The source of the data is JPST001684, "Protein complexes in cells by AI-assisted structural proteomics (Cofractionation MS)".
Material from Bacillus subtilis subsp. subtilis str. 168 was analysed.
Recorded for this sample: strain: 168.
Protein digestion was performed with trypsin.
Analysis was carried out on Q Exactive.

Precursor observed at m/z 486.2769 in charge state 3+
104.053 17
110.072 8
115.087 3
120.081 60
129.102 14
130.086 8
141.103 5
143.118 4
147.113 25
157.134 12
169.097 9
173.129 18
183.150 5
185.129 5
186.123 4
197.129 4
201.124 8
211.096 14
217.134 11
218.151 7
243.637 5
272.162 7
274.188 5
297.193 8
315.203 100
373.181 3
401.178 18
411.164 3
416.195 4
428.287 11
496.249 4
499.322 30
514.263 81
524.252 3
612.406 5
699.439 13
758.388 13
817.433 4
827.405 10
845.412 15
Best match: DREIPFSLALPAK (99%)
Modifications: none
Elemental formula: C67H109N17O19
Monoisotopic mass: 1455.8086 Da
Precursor error: +0.2 ppm
Protein: ATP-dependent helicase/nuclease subunit A (addA, P23478)
Taxon: Bacillus subtilis
Order not shown by the fragments: D1-E3, P5-F6
Peak identities:
m/z 315.203: y3
m/z 514.263: b4
m/z 120.081: immonium F
m/z 499.322: y5
m/z 147.113: y1
m/z 401.178: b3
m/z 845.412: b7
m/z 129.102: y1-H2O
m/z 758.388: b6
m/z 699.439: y7
m/z 157.134: int(LA-CO)
m/z 428.287: y4
m/z 827.405: b7-H2O
m/z 169.097: int(PA)
m/z 130.086: y1-NH3
m/z 201.124: y2-NH3
m/z 297.193: y3-H2O
m/z 218.151: y2
m/z 272.162: int(SLA)
m/z 612.406: y6
m/z 185.129: int(LA)
m/z 141.103: int(PA-CO)
m/z 496.249: b4-H2O
m/z 373.181: a3